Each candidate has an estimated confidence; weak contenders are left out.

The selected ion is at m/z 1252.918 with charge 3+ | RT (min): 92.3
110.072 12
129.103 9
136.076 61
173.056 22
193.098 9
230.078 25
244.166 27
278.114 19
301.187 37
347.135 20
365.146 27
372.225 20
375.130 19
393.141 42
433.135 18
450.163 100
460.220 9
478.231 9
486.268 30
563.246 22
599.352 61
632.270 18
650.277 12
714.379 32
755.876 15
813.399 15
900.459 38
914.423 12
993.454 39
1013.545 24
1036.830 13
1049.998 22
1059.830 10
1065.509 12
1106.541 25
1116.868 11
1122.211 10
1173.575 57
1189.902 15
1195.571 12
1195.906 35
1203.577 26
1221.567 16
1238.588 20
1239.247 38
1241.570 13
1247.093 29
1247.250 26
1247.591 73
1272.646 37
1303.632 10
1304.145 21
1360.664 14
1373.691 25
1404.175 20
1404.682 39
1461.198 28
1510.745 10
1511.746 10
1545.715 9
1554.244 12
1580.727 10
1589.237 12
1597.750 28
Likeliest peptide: (carb)-EGYGLSWNSNLSGHLLSASDDHTVC(cam)LWDINAGPK, probability 99%
Modifications: carbamylation on the N-terminus and carbamidomethylation on C25
Chemical formula: C163H242N46O55S
Monoisotopic mass: 3755.7274 Da
Share of listed intensity explained: 87%
Protein's organism: Homo sapiens
Annotation: y2 at 244.17; y3 at 301.19; y4 at 372.23; y5 at 486.27; y6 at 599.35; y7 at 714.38; y8 at 900.46; y9 at 1013.55; y10 at 1173.58; y11 at 1272.65; y12 at 1373.69; y13 at 1510.75; y13 2+ at 755.88; y14 2+ at 813.40; y16 2+ at 914.42; y18 2+ at 993.45; y19 2+ at 1050.00; y20 2+ at 1106.54; y22 2+ at 1203.58; y23 2+ at 1247.09; y24 2+ at 1303.63; y25 2+ at 1360.66; y26 2+ at 1404.18; y27 2+ at 1461.20; y28 2+ at 1554.24; y29 2+ at 1597.75; y31 3+ at 1122.21; y33 3+ at 1195.57; b1 at 173.06; b2 at 230.08; b3 at 393.14; b4 at 450.16; b5 at 563.25; b6 at 650.28; y1-H2O at 129.10; y23-NH3 2+ at 1238.59; y28-NH3 2+ at 1545.72; y29-NH3 2+ at 1589.24; b3-H2O at 375.13; b6-H2O at 632.27; a3 at 365.15; precursor-NH3 3+ at 1247.25; internal GYG at 278.11; imm. H at 110.07; imm. Y at 136.08; y33 3+ isotope at 1195.91; precursor-NH3 3+ isotope at 1247.59; y24 2+ isotope at 1304.15; y26 2+ isotope at 1404.68; y13 isotope at 1511.75

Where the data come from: Taxonomy: Homo sapiens. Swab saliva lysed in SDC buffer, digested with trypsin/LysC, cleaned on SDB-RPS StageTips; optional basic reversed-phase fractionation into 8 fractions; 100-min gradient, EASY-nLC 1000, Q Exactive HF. Experimental condition: material: saliva; clinical group: healthy; fraction: 1. The peptides come from proteins digested with trypsin. The data were collected using HCD fragmentation.